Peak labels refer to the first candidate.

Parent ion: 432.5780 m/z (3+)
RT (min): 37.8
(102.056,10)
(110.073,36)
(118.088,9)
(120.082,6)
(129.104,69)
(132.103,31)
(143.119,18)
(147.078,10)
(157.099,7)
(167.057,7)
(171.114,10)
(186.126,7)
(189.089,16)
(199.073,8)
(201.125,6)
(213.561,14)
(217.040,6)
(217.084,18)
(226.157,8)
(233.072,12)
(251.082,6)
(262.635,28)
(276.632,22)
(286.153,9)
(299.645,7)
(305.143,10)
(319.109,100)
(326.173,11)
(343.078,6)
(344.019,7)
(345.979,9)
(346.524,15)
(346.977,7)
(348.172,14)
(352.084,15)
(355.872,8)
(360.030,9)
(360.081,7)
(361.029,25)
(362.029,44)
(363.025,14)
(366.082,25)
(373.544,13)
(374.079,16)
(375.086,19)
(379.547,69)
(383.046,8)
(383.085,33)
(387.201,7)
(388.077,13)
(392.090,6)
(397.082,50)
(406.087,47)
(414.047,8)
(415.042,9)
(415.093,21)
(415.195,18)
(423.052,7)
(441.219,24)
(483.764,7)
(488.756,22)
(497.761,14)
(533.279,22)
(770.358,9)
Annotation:
- y1, 132.103
- b2, 286.153
- b3, 415.195
- b4++, 276.632
- b5++, 305.143
- b8++, 441.219
- b9++, 497.761
- b10++, 533.279
- b9-H2O++, 488.756
- a3, 387.201
- imm E, 102.056
- imm H, 110.073
Top candidate: REEHGSGKIAVI
How sure: 99%
Mods: none
Chemical formula: C55H94N18O18
Theoretical neutral mass: 1294.6993 Da
Cleavages seen: 8 of 11
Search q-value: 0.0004
Residues whose order the peaks leave open: R1-E2, S6-K8

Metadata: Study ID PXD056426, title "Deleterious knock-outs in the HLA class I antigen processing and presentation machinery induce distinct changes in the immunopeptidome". Taxon: Homo sapiens. Sample conditions: strain: HAP1; material: cultured cells; extract: HLA class I immunopeptides (W6/32 immunoprecipitation). Digestion enzyme: none used. Precursors were fragmented using HCD; instrument: Q Exactive HF.